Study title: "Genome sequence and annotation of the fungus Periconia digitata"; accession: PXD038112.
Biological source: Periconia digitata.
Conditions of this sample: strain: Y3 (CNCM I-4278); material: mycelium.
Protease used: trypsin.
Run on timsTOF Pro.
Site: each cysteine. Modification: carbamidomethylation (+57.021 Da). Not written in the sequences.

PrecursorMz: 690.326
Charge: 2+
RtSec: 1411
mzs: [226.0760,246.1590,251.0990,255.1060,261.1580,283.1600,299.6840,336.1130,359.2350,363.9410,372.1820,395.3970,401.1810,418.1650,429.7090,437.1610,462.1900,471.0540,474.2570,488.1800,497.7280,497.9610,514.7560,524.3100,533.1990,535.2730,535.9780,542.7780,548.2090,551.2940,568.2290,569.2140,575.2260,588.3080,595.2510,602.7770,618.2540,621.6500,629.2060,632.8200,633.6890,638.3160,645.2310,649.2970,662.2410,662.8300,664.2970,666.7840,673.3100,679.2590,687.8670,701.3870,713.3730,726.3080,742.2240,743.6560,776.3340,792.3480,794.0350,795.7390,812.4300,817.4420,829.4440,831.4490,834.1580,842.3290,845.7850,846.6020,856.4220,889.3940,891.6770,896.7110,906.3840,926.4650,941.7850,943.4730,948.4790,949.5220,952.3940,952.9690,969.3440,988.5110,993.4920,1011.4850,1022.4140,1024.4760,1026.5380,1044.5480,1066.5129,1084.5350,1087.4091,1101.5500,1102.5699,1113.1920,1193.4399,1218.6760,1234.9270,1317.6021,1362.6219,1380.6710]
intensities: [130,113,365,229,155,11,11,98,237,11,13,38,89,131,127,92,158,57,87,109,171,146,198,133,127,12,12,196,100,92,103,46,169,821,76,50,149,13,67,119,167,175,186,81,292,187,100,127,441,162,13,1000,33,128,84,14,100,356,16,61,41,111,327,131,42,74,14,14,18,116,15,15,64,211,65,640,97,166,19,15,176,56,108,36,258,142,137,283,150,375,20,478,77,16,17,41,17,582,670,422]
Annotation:
246.16 → y2 +AR
359.24 → y3 +L
474.26 → y4 +D
588.31 → y5 +N
701.39 → y6 +I
829.44 → y7 +Q
943.47 → y8 +N
1044.55 → y9 +T
1101.55 → y10 +G
551.29 → y10^2
632.82 → y11^2 +Y
336.11 → b3 +DYG
437.16 → b4 +T
679.26 → b6 +NQ
792.35 → b7 +I
906.38 → b8 +N
812.43 → y7-NH3
926.47 → y8-NH3
1026.54 → y9-H2O
1084.54 → y10-NH3
542.78 → y10-NH3^2
533.20 → b5-H2O
662.24 → b6-NH3
251.10 → a2
Plausible peptides:
#1 DYGTNQINDLAR (99%)
PTMs: none
Molecular formula: C57H90N18O22
Calculated monoisotopic mass: 1378.6477 Da
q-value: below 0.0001
Source protein: COP9 signalosome complex subunit 5 (PDIGIT_LOCUS5421, A0A9W4UDN2)
Residues: 266-277
Organism: Periconia digitata
Residues whose order the peaks leave open: A11-R12